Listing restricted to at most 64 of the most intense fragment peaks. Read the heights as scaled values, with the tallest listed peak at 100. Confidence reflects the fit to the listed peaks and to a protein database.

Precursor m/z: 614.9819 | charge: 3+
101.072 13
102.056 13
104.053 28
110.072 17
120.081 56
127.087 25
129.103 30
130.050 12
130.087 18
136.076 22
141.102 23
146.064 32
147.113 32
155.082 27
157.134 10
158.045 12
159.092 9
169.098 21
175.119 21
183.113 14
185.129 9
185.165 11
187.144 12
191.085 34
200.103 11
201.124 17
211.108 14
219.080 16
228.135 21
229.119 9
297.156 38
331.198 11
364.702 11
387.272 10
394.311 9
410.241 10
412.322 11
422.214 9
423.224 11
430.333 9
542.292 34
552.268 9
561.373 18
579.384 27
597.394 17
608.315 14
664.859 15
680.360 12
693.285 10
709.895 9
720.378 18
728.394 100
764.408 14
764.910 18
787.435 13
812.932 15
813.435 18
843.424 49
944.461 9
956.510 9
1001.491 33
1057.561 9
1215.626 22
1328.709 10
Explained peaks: 147.113 y1 +K, 423.224 y3 +FE, 552.268 y4 +E, 680.360 y5 +K, 843.424 y6 +Y, 422.214 y6^2+, 956.510 y7 +I, 1057.561 y8 +T, 1215.626 y10 +GT, 608.315 y10^2+, 1328.709 y11 +L, 664.859 y11^2+, 764.408 y13^2+ +AQ, 812.932 y14^2+ +P, 542.292 y14^3+, 219.080 b2 +MS, 129.103 y1-H2O, 130.087 y1-NH3, 720.378 y12-NH3^2+, 191.085 a2, 297.156 int(PAQ), 410.241 int(PAQL), 101.072 imm Q, 102.056 imm E, 104.053 imm M, 120.081 imm F, 136.076 imm Y, 764.910 y13^2+ isotope, 813.435 y14^2+ isotope
Sequence: MSPAQLGTTIYKEFEK (99%)
Elemental formula: C83H131N19O26S | Calculated monoisotopic mass: 1841.9233 Da | Mass error: +0.3 ppm | Matched intensity: 49% | Bonds covered: 11 of 15 | Protein's organism: Homo sapiens | Precursor neutral mass: 1841.924 Da

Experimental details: The sample analysed here came from Homo sapiens. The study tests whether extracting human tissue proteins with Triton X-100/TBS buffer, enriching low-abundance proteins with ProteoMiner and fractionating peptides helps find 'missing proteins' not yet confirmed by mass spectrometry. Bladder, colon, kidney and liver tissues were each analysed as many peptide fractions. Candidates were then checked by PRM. Experimental condition: material: kidney tissue; method: LC-MS/MS, Q Exactive HF. Frag. method: HCD.